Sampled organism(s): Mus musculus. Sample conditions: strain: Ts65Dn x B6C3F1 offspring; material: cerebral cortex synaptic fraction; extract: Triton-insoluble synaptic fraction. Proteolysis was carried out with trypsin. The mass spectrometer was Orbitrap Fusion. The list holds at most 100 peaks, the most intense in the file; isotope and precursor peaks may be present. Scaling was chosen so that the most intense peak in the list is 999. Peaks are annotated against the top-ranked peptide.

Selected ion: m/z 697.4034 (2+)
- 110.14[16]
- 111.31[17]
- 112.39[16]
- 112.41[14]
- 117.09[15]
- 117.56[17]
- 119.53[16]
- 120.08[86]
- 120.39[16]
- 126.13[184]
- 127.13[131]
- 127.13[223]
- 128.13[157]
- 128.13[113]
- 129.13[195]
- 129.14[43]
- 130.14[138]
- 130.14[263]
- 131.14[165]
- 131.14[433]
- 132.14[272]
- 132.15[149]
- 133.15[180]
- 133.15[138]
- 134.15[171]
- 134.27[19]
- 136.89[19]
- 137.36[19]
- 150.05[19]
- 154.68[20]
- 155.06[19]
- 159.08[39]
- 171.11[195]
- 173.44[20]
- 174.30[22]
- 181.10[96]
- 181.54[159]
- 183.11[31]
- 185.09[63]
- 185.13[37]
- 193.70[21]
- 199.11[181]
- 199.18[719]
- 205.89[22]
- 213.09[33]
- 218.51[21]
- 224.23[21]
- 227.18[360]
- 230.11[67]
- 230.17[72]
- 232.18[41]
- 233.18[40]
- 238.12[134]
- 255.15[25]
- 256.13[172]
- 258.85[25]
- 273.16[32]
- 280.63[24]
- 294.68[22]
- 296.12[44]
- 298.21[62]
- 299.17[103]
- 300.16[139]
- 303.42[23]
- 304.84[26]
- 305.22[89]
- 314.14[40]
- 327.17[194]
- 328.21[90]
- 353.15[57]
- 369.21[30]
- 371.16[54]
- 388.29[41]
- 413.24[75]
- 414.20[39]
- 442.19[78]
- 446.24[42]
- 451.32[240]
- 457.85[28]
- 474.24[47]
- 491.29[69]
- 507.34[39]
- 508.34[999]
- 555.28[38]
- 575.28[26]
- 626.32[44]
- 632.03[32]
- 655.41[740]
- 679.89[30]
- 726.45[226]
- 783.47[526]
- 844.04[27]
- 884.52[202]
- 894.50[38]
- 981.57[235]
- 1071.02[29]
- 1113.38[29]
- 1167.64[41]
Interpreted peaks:
y1: 451.32
y2: 508.34
y3: 655.41
y4: 726.45
y5: 783.47
y6: 884.52
y7: 981.57
y7++: 491.29
y9: 1167.64
b2: 227.18
b3: 298.21
b4: 413.24
a2: 199.18
int(TG): 159.08
int(PT-CO): 171.11
int(PT-H2O): 181.10
int(DP-CO): 185.09
int(LA): 185.13
int(PT): 199.11
int(DP): 213.09
int(TGA): 230.11
int(PTG-H2O): 238.12
int(PTG): 256.13
int(DPT-H2O): 296.12
int(LAD): 300.16
int(DPT): 314.14
int(PTGA): 327.17
int(DPTG): 371.16
int(PTGAF): 474.24
immonium F: 120.08
intact tag: 305.22
reporter: 126.13
reporter: 127.13
reporter: 127.13
reporter: 128.13
reporter: 128.13
reporter: 129.13
reporter: 129.14
reporter: 130.14
reporter: 130.14
reporter: 131.14
reporter: 131.14
reporter: 132.14
reporter: 132.15
reporter: 133.15
reporter: 133.15
reporter: 134.15
Possible peptides:
* LLADPTGAFGK(+304.21) - secure
Mods: a TMTpro tag on K11
Molecular formula: C58[13C]7H105N13[15N]2O18
Bond coverage: 9 of 10
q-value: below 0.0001
Source protein: Peroxiredoxin-5, mitochondrial (Prdx5, P99029)
Organism: Mus musculus
Neutral mass: 1392.792 Da
Order not fixed by the main ion series: none